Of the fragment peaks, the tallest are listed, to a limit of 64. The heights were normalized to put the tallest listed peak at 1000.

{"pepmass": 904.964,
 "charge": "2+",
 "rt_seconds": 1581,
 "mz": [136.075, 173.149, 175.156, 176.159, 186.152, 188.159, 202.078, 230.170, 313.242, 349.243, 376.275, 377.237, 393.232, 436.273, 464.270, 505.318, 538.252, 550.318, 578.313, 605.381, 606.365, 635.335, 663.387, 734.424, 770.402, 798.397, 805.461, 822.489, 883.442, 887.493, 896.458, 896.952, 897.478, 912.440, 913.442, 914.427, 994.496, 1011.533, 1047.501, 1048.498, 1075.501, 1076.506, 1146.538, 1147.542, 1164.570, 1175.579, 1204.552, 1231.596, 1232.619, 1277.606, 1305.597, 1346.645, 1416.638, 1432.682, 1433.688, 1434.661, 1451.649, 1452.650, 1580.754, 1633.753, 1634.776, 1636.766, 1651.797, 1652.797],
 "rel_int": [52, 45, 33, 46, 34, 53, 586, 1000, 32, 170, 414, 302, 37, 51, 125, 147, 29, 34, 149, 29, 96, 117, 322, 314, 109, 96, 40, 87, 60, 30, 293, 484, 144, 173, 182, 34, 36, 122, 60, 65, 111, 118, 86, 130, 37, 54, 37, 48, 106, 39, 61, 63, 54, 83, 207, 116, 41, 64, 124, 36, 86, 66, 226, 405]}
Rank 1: [+229.1629]-FSNGYNYAGTEK[+229.1629] [99%]
Formula: C76[13C]8H123N17[15N]2O25
Theoretical neutral mass: 1807.9147 Da
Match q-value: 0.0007
Neutral mass: 1807.913 Da
Residues whose order the peaks leave open: none
Identified fragments: imm(Y) at 136.075 | tag ion at 230.170 | a1 at 349.243 | y1 at 376.275 | b1 at 377.237 | a2 at 436.273 | b2 at 464.270 | y2 at 505.318 | a3 at 550.318 | b3 at 578.313 | y3 at 606.365 | b4 at 635.335 | y4 at 663.387 | y5 at 734.424 | a5 at 770.402 | b5 at 798.397 | parent-NH3(2+) at 896.458 | parent-NH3(2+) iso1 at 896.952 | b6 at 912.440 | b6 iso1 at 913.442 | y7-NH3 at 994.496 | y7 at 1011.533 | b7 at 1075.501 | b7 iso1 at 1076.506 | b8 at 1146.538 | y11 at 1432.682

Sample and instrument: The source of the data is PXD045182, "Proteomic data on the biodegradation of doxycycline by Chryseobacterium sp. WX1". Sampled organism(s): Chryseobacterium sp. P567. Cells lysed in 8 M urea/1% SDS with sonication, BCA quantified, reduced, alkylated, digested; peptides TMT-labelled, pooled, fractionated by high-pH C18 UPLC; fractions analysed on Orbitrap Exploris 480. Sample conditions: strain: WX1; material: cells; time: 24 h; medium: doxycycline degradation medium. Protease: trypsin. The measurements used Orbitrap Exploris 480 as the mass spectrometer and HCD for fragmentation.